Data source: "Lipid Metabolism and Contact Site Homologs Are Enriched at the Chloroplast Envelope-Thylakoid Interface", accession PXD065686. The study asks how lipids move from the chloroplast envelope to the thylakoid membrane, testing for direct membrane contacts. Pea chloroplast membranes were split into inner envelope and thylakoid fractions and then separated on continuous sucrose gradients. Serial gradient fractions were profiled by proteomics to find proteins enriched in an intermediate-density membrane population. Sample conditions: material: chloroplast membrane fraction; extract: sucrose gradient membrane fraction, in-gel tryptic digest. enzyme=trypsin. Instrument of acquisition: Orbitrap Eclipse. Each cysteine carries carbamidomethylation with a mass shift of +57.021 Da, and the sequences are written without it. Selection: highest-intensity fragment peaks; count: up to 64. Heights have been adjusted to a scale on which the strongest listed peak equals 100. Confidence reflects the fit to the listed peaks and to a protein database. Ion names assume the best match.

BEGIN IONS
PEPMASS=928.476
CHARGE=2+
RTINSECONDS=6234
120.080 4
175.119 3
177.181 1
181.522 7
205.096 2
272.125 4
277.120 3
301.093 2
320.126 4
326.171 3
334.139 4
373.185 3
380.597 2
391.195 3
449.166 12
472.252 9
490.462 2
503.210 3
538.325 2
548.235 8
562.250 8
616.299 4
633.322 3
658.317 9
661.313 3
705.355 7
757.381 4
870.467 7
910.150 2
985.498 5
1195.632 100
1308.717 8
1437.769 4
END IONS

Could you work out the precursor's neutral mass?
Evaluating 2 × (m/z − 1.00728) gives 1854.937 Da.

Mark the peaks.
y1 175.119, y4 472.252, y6 658.317, y7 757.381, y8 870.467, y9 985.498, y11 1195.632, y12 1308.717, y13 1437.769, b3 272.125, b5 548.235, b6 661.313, a6 633.322, int GF 205.096, int FE 277.120, int DGF 320.126, int PLD 326.171, int GFE 334.139, int DGFE 449.166, int PLDLV 538.325, Imm-F 120.080

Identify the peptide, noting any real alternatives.
VDGFEIPLDLVGEPAER (very high)

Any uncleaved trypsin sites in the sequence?
Count: 0.

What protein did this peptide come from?
NAD(P)-binding domain-containing protein (KIW84_024032, A0A9D4YFR8, Pisum sativum), residues 222 to 238.

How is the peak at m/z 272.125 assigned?
m/z 272.125 = b3; the first 3 residues (VDG), charge 1+.